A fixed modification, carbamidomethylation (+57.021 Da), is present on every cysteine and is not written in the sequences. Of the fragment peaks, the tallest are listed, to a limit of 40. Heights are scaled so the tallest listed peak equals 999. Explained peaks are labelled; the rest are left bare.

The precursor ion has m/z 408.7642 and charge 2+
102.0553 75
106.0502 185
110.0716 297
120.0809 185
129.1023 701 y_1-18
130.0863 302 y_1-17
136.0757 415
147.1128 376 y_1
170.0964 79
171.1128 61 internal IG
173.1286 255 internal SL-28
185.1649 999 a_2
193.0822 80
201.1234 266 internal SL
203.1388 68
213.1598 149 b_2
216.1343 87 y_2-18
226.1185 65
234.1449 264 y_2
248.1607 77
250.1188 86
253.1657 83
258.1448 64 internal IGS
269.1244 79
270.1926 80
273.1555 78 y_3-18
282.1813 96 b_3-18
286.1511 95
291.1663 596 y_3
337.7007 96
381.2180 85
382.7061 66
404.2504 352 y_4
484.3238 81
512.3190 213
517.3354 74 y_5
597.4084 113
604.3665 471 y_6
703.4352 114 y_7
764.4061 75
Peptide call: LVSLIGSK, probability 99%
Modifications: none
Chemical formula: C37H69N9O11
Precursor error: +2.7 ppm
Cleavages seen: 7 of 7
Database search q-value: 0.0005
Observed mass: 815.514 Da
Residues whose order the peaks leave open: none

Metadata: The specimen is from Equus caballus. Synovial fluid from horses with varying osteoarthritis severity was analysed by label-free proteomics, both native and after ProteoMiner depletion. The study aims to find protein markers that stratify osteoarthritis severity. Sample conditions: material: synovial fluid; extract: ProteoMiner depleted. The enzyme used for digestion was trypsin. Instrument of acquisition: Q Exactive.